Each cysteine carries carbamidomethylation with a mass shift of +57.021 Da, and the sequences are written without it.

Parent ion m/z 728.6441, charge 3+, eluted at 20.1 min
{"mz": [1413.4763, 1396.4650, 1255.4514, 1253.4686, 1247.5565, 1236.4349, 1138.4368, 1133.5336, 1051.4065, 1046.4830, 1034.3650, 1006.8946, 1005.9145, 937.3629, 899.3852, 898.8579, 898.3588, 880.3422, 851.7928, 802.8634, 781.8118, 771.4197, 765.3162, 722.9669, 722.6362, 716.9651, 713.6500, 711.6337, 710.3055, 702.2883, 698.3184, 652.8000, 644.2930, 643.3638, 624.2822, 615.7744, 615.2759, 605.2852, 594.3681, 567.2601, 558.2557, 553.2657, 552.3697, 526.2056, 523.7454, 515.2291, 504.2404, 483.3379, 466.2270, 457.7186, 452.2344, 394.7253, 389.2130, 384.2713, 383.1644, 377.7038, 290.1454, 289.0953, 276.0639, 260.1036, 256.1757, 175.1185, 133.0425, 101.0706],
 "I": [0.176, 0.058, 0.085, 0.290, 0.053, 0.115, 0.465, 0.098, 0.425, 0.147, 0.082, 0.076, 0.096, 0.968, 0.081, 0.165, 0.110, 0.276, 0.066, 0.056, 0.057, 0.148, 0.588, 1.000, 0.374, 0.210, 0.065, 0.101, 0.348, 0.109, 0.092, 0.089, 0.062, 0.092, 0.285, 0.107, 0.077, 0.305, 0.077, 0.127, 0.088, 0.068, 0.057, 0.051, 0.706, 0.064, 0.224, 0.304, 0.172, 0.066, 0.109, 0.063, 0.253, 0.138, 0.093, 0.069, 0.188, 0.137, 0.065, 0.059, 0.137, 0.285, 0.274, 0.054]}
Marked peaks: 101.0706: Imm-Q; 133.0425: Imm-C(cam); 175.1185: y1; 256.1757: b2; 260.1036: internal VC; 276.0639: internal CD; 289.0953: internal CQ; 290.1454: y2; 377.7038: b6-NH3++; 383.1644: y6++; 384.2713: b3; 389.2130: y3; 457.7186: b7-NH3++; 466.2270: b7++; 483.3379: b4; 504.2404: y4; 515.2291: b8-NH3++; 523.7454: b8++; 526.2056: y9++; 558.2557: b9-H2O++; 567.2601: b9++; 605.2852: y5; 615.2759: b10-H2O++; 615.7744: b10-NH3++; 624.2822: b10++; 643.3638: b5; 710.3055: b12++; 722.6362: precursor-H2O+++; 722.9669: precursor-NH3+++; 765.3162: y6; 771.4197: b6; 781.8118: b13-NH3++; 880.3422: y7; 898.3588: b15++; 898.8579: b15++ M+1; 937.3629: y8; 1046.4830: b8; 1051.4065: y9; 1138.4368: y10; 1236.4349: y11-NH3; 1247.5565: b10; 1253.4686: y11; 1396.4650: y12-NH3
Best candidate: RVKVCQCDSNGDCTDVDR, 99%
Modifications: only the fixed ones; Chemical formula: C82H138N30O34S3; Monoisotopic mass: 2182.9154 Da; Mass error: -2.2 ppm; Cleavages seen: 16 of 17; Neutral mass: 2182.910 Da

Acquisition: The sample under study is from Homo sapiens. Which fragmentation method? HCD.